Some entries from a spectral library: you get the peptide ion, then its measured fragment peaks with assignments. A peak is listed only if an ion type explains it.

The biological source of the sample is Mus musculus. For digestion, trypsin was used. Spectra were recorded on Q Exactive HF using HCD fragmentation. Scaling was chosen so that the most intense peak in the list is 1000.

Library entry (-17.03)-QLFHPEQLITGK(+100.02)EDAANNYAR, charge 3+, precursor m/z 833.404
101.071 182 [imm(Q)]; 102.056 110 [imm(E)]; 110.072 1000 [imm(H)]; 120.081 480 [imm(F)]; 136.076 288 [imm(Y)]
158.093 84 [y1-NH3]; 159.077 89 [TG internal]; 175.119 433 [y1]; 187.072 95 [DA internal]; 215.139 133 [IT internal]
246.156 258 [y2]; 330.166 93 [K(+100.02)E-CO internal]; 355.161 176 [PEQ internal]; 358.161 98 [K(+100.02)E internal]; 369.180 109 [TGK(+100.02)-H2O internal]
387.188 244 [TGK(+100.02) internal]; 409.220 191 [y3]; 415.185 100 [GK(+100.02)E internal]; 468.249 134 [PEQL internal]; 481.256 225 [a4]
509.252 498 [b4]; 523.263 224 [y4]; 637.307 434 [y5]; 708.344 601 [y6]; 735.347 189 [b6]
779.382 607 [y7]; 863.406 616 [b7]; 894.406 745 [y8]; 948.496 118 [a8]; 976.487 749 [b8]
1005.433 96 [y9-H2O]; 1023.453 644 [y9]; 1089.574 424 [b9]; 1172.614 120 [b10-H2O]; 1308.595 130 [y11]
1309.597 141 [y11 isotope]; 1409.625 129 [y12]
Reliability: 0.99

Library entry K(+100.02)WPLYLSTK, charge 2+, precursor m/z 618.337
129.102 97 [y1-H2O]; 130.086 39 [y1-NH3]; 136.076 79 [imm(Y)]; 147.113 77 [y1]; 159.092 65 [imm(W)]
183.149 88 [PL-CO internal]; 201.123 116 [a1]; 211.144 162 [PL internal]; 230.150 17 [y2-H2O]; 248.160 55 [y2]
249.160 26 [LY-CO internal]; 277.154 37 [LY internal]; 317.182 14 [y3-H2O]; 335.192 168 [y3]; 364.186 19 [YLS internal]
374.207 267 [PLY internal]; 387.202 1000 [a2]; 397.184 52 [b2-H2O]; 411.243 40 [y7 2+]; 415.197 140 [b2]
430.270 15 [y4-H2O]; 448.277 110 [y4]; 487.291 85 [PLYL internal]; 574.324 52 [PLYLS internal]; 611.340 131 [y5]
675.370 14 [PLYLST internal]; 724.425 39 [y6]; 803.469 32 [y7-H2O]; 821.476 594 [y7]; 1007.556 30 [y8]
Reliability: 0.99